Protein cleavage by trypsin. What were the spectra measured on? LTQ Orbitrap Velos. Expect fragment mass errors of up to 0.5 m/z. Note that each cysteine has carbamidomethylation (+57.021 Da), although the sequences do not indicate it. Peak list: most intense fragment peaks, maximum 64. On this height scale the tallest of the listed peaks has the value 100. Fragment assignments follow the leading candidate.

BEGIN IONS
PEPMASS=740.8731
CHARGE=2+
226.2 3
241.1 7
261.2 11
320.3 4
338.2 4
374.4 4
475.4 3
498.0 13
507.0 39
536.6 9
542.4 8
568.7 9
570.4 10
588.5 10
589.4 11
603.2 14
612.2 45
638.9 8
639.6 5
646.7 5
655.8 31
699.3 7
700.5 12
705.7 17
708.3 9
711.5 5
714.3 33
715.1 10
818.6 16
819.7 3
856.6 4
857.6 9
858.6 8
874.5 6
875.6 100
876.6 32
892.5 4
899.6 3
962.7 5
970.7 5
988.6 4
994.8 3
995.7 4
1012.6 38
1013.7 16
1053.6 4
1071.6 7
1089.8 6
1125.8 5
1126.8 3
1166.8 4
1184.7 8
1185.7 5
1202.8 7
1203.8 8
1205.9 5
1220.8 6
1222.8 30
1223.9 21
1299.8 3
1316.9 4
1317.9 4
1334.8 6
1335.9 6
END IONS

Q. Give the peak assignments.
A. 261.2 y(2)+, 374.4 y(3)+, 475.4 y(4)+, 589.4 y(5)+, 818.6 y(7)+, 875.6 y(8)+, 1012.6 y(9)+, 507.0 y(9)++, 1125.8 y(10)+, 1222.8 y(11)+, 612.2 y(11)++, 655.8 y(12)++, 892.5 b(8)+, 1220.8 b(11)+, 1334.8 b(12)+, 700.5 y(6)-NH3+, 857.6 y(8)-H2O+, 995.7 y(9)-NH3+, 498.0 y(9)-H2O++, 603.2 y(11)-H2O++, 241.1 b(2)-H2O+, 338.2 b(3)-H2O+, 588.5 b(5)-H2O+, 874.5 b(8)-H2O+, 988.6 b(9)-H2O+, 1202.8 b(11)-H2O+, 1203.8 b(11)-NH3+, 1316.9 b(12)-H2O+, 819.7 y(7)+ isotope, 876.6 y(8)+ isotope, 1013.7 y(9)+ isotope, 1126.8 y(10)+ isotope, 1223.9 y(11)+ isotope, 1317.9 b(12)-H2O+ isotope, 1335.9 b(12)+ isotope

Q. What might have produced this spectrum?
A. (+42.01)-ESPLHGTQNTINK
Estimated confidence: good

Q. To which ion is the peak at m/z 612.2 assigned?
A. Ion y(11)++ is the peak at m/z 612.2: the last 11 residues (PLHGTQNTINK), charge 2+.